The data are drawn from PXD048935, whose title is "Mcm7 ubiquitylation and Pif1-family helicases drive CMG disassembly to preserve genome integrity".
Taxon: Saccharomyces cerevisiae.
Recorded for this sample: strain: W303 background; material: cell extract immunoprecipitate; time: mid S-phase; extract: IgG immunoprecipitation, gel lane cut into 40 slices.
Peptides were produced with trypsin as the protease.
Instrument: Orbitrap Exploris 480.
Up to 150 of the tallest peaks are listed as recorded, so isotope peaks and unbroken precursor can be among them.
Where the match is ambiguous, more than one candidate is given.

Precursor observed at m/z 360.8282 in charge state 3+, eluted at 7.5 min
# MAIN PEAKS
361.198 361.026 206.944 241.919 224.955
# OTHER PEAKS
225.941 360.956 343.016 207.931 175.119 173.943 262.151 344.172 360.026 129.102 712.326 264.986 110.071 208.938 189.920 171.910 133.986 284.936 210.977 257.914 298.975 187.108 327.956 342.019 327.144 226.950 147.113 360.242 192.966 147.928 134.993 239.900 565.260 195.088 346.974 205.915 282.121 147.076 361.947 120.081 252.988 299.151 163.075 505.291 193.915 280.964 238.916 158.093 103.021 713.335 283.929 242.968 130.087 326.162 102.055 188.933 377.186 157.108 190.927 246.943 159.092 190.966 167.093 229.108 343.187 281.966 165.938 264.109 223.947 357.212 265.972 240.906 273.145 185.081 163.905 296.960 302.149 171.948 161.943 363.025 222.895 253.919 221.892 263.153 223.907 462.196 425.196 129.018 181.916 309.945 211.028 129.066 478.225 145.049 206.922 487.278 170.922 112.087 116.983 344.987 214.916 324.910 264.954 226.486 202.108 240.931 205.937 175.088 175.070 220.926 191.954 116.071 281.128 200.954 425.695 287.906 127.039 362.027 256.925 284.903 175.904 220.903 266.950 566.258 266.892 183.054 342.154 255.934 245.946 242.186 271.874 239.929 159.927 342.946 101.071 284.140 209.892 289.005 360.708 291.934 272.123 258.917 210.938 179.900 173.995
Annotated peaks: 175.119 (y1), 262.151 (y2), 478.225 (y4), 565.260 (y5), 712.326 (y6), 425.196 (y7(2+)), 175.070 (b2), 185.081 (b4(2+)), 157.108 (y1-H2O), 158.093 (y1-NH3), 147.076 (a2), 110.071 (imm(H)), 112.087 (imm(R-NH3)), 120.081 (imm(F)), 263.153 (y2+i), 425.695 (y7(2+)+i), 566.258 (y5+i), 713.335 (y6+i)
Best candidate: SSGHFSTDSR
ID confidence: 90%
Molecular formula: C43H65N15O18
Mass error: -0.4 ppm
Explained intensity: 10%
From protein: Cell division control protein 53 (CDC53, Q12018)
Protein positions: 65-74
Organism: Saccharomyces cerevisiae
Neutral mass: 1079.463 Da
Residues the ladder does not order: T7-D8